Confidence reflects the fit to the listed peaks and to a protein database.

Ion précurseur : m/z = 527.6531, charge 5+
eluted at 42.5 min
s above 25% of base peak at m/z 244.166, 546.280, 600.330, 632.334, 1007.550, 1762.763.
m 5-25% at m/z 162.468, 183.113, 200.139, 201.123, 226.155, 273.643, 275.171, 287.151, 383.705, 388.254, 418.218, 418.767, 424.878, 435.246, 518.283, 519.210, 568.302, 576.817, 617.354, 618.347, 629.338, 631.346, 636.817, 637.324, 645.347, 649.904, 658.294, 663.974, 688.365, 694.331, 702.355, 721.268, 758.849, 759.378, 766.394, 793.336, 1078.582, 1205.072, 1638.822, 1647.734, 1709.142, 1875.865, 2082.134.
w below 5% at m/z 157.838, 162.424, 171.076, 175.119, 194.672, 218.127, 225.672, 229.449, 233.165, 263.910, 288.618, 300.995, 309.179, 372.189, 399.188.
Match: FRGGQVNLDMEDHRDEDFTKPK
Probability correct: 0.90
Other contenders: none in contention
Modifications: none | Molecular formula: C112H172N34O38S | Matched intensity: 45% | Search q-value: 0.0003 | From protein: NSFL1 cofactor p47 (LOC113094687, A0A6P6P5T9) | Residues: 225-246 | Neutral mass: 2633.229 Da
Ions assigned: 226.16 [y2-H2O], 244.17 [y2], 273.64 [b5²⁺], 287.15 [b2-NH3], 418.22 [b4], 424.88 [y10³⁺], 518.28 [a5], 546.28 [b5], 617.35 [a6], 636.82 [y10²⁺], 645.35 [b6], 663.97 [y16³⁺], 694.33 [y11²⁺], 758.85 [y12²⁺], 759.38 [b7], 1647.73 [y13], 1762.76 [y14], 1875.87 [y15]

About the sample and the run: organism=Carassius carassius. Sample details: material: brain; extract: phosphopeptides (TiO2 enrichment). Cleaved with trypsin. These spectra were measured on Q Exactive.